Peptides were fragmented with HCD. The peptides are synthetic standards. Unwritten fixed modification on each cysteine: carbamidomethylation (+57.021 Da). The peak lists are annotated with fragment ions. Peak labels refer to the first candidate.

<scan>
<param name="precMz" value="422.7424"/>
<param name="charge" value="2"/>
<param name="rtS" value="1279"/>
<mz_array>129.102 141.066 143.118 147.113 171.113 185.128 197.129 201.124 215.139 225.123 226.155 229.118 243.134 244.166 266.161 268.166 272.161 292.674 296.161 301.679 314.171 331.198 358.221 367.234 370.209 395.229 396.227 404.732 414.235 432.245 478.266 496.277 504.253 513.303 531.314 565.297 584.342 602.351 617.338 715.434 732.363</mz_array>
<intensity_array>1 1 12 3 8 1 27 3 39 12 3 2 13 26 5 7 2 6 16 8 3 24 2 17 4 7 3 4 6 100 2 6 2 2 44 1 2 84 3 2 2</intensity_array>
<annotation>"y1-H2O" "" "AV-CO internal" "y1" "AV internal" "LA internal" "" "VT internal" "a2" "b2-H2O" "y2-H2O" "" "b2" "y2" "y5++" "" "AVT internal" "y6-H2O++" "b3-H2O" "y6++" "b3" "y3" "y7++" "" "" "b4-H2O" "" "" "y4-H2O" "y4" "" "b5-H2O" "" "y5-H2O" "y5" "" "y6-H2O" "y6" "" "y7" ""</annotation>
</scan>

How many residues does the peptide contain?
It contains 8 residues.

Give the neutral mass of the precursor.
Subtract 1.00728 from the m/z and multiply the result by 2: 843.470 Da.

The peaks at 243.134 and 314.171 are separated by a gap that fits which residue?
Subtraction gives 71.037, which matches the residue mass of alanine (A) (71.037).

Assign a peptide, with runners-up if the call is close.
ELAVTSPK
Probability: 0.99

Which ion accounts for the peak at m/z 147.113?
Assignment for m/z 147.113: y1, i.e. the last residue (K), charge 1+.

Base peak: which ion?
m/z 432.245 corresponds to y4, i.e. the last 4 residues (TSPK), charge 1+.

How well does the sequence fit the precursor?
Calculated m/z 422.7424 implies an error of +0.1 ppm.